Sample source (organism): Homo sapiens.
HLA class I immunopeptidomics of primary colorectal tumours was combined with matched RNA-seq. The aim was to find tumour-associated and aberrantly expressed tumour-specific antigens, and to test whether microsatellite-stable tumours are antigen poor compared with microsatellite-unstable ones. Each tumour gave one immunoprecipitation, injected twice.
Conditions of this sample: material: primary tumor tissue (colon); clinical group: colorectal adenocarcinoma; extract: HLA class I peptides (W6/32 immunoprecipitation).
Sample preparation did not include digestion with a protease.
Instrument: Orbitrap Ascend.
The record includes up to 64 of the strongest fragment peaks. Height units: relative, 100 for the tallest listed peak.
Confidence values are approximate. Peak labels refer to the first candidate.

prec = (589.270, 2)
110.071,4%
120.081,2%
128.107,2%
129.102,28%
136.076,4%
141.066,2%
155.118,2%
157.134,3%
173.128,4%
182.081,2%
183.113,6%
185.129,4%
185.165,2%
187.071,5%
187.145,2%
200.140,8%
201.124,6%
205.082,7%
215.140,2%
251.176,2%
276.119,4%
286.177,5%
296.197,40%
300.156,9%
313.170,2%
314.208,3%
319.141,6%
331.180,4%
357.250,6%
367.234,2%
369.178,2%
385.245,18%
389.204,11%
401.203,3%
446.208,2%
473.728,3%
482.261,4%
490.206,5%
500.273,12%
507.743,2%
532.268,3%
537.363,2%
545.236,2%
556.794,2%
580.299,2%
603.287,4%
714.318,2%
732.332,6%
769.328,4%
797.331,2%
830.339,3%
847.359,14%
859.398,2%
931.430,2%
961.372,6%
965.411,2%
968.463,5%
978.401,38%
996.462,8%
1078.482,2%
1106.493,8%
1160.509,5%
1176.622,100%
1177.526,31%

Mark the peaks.
110.07 is imm. H; 136.08 is imm. Y; 182.08 is y1; 183.11 is b2-NH3; 200.14 is b2; 300.16 is internal EIG; 313.17 is b3-H2O; 319.14 is y2; 331.18 is b3; 446.21 is b4; 490.21 is y4; 545.24 is y9-NH3++; 603.29 is y5; 714.32 is y6-H2O; 732.33 is y6; 830.34 is y7-NH3; 847.36 is y7; 859.40 is b8; 961.37 is y8-NH3; 968.46 is a9; 978.40 is y8; 996.46 is b9; 1106.49 is y9; 1177.53 is precursor

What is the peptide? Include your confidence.
AKMDEIGNHY - confident, 99%

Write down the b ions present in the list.
b2, b3, b4, b8 and b9.

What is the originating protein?
Protein POF1B (POF1B, Q8WVV4), residues 451 to 460.

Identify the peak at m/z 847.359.
It is y7 at m/z 847.359: the last 7 residues (DEIGNHY), charge 1+.

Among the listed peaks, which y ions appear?
y1, y2, y4, y5, y6, y7, y8 and y9.